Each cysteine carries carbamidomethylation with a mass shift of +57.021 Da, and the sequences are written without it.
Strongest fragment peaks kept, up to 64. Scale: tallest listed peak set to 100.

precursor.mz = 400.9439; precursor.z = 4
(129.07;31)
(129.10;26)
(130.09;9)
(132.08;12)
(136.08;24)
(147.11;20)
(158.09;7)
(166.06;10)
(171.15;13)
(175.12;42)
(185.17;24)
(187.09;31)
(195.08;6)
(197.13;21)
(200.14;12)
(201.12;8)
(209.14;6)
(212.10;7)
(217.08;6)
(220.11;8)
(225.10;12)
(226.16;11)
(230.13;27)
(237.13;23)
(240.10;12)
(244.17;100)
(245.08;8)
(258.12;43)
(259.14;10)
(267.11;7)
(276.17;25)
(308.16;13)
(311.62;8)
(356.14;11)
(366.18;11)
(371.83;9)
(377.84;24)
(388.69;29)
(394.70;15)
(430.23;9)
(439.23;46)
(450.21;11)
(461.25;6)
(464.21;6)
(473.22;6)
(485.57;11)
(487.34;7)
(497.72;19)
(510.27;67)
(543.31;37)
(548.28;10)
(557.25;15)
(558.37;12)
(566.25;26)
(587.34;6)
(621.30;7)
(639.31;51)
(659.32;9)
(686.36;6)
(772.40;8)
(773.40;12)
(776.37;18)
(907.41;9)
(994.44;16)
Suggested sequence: EQIVHSMHEAYTR, 99%
Modified residues: none
Chemical formula: C68H105N21O22S
Precursor error: +0.1 ppm
Bonds covered: 9 of 12
Protein's organism: Sulfurospirillum multivorans
Stretches of unproven order: E1-V4
Identified fragments:
136.08	imm. Y
158.09	y(1)-NH3
175.12	y(1)
240.10	b(2)-H2O
259.14	y(2)-NH3
276.17	y(2)
356.14	int(HSM)
377.84	y(9)+++
388.69	y(6)++
439.23	y(3)
473.22	b(8)-NH3++
497.72	y(8)++
510.27	y(4)
557.25	y(9)-H2O++
566.25	y(9)++
621.30	y(5)-H2O
639.31	y(5)
776.37	y(6)
907.41	y(7)
994.44	y(8)

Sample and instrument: Species in the dataset: Sulfurospirillum multivorans and Sulfurospirillum cavolei NBRC 109482. Cleavage enzyme: trypsin. Instrument: Orbitrap Fusion; fragmentation: HCD.